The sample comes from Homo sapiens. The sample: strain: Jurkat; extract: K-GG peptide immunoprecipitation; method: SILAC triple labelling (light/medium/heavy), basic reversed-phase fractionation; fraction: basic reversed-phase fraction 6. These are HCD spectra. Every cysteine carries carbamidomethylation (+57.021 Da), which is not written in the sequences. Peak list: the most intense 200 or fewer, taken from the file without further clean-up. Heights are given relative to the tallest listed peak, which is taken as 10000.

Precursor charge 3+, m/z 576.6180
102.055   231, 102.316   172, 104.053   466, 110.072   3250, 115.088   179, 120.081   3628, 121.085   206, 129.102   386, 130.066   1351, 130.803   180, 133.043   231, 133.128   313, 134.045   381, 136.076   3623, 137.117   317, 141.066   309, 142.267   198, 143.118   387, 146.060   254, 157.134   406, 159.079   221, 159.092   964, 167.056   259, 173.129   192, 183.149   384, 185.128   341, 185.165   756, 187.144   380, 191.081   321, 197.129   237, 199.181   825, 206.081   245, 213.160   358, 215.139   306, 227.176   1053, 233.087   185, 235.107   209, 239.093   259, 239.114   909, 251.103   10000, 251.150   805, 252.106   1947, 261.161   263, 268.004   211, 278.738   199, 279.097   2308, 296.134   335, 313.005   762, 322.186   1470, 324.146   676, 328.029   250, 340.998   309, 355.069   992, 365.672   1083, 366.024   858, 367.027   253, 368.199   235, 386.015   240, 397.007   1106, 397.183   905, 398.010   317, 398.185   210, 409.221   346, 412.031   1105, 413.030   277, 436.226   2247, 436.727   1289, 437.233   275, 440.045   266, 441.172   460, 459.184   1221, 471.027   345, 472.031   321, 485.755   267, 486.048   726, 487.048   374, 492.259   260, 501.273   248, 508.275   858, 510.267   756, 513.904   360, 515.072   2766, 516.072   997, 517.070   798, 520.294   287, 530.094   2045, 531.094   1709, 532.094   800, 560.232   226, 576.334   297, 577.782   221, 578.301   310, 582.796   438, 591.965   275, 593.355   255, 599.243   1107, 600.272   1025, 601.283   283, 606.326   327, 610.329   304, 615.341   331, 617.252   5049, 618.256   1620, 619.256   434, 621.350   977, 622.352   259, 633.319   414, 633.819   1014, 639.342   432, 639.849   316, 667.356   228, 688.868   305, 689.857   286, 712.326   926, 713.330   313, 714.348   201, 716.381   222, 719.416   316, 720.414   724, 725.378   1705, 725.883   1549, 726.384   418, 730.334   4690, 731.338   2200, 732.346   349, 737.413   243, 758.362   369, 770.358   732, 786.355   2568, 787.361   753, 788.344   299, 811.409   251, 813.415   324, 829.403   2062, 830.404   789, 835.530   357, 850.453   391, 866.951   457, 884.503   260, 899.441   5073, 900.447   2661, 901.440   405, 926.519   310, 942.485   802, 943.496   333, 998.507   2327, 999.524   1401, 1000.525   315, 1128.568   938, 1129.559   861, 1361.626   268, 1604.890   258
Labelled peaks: y1 at 134.045 | y4 at 459.184 | y5 at 560.232 | y6 at 617.252 | y7 at 730.334 | y7(2+) at 365.672 | y8 at 829.403 | y9 at 942.485 | y10 at 1128.568 | y11(2+) at 633.319 | y12(2+) at 689.857 | y13(2+) at 725.378 | b2 at 279.097 | b5 at 600.272 | b6 at 786.355 | b7 at 899.441 | b8 at 998.507 | y4-H2O at 441.172 | y6-H2O at 599.243 | y7-H2O at 712.326 | y13-H2O(2+) at 716.381 | a2 at 251.103 | a6 at 758.362 | int AL-CO at 157.134 | int AL at 185.128 | int LV-CO at 185.165 | int LV at 213.160 | int YA at 235.107 | int TH at 239.114 | int LH at 251.150 | int GTH at 296.134 | int ALH at 322.186 | int HW at 324.146 | int GTHT at 397.183 | int LGTH at 409.221 | immonium H at 110.072 | immonium Y at 136.076 | immonium W at 159.092 | a2 M+1 at 252.106 | int GTHT M+1 at 398.185 | y6 M+1 at 618.256 | y6 M+2 at 619.256 | y7-H2O M+1 at 713.330 | y13(2+) M+1 at 725.883 | y13(2+) M+2 at 726.384 | y7 M+1 at 731.338 | y7 M+2 at 732.346 | b6 M+1 at 787.361 | y8 M+1 at 830.404 | b7 M+1 at 900.447 | y9 M+1 at 943.496
ID: DYALHWLVLGTHTSD
How sure: high, 99%
Lower-ranked matches: none found
Mods: none
Formula: C79H114N20O24
Calculated monoisotopic mass: 1726.8315 Da
Precursor mass error: +0.4 ppm
Intensity explained: 58%
Neutral mass: 1726.832 Da
Order not shown by the fragments: D1-Y2, H12-S14